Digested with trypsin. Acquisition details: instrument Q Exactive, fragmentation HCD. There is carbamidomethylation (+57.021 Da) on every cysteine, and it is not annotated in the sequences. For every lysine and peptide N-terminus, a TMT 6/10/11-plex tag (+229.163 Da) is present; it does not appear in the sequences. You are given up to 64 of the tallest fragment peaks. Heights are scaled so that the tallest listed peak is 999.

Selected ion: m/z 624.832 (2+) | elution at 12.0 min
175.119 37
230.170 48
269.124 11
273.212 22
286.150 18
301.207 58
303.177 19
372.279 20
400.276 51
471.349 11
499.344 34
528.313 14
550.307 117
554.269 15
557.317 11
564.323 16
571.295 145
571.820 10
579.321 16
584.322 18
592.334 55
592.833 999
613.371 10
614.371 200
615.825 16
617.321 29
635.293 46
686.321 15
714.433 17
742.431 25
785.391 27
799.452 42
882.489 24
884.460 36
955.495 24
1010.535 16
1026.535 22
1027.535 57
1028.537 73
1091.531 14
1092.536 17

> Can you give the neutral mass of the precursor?
Neutral mass: 1247.649 Da; formula: (m/z − 1.00728) × 2.

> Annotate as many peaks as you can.
y1 +R 175.12; y2 +Q 303.18; y5 +QGM(ox) 635.29; b1 +A 301.21; b2 +V 400.28; b3 +V 499.34; b4 +D 614.37; b5 +Q 742.43; b6 +G 799.45; y2-NH3 286.15; y5-CH4SO 571.30; y6-CH4SO 686.32; y7-CH4SO 785.39; y8-CH4SO 884.46; b7-CH4SO 882.49; a1 273.21; a2 372.28; a3 471.35; a5 714.43; precursor-CH4SO^2 592.83; precursor-H2O^2 615.83; tag ion 230.17

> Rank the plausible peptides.
AVVDQGM(ox)QR, probability 99%

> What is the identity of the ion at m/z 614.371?
The peak at m/z 614.371 belongs to b4, i.e. the first 4 residues (AVVD), charge 1+.

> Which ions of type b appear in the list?
b1, b2, b3, b4, b5 and b6.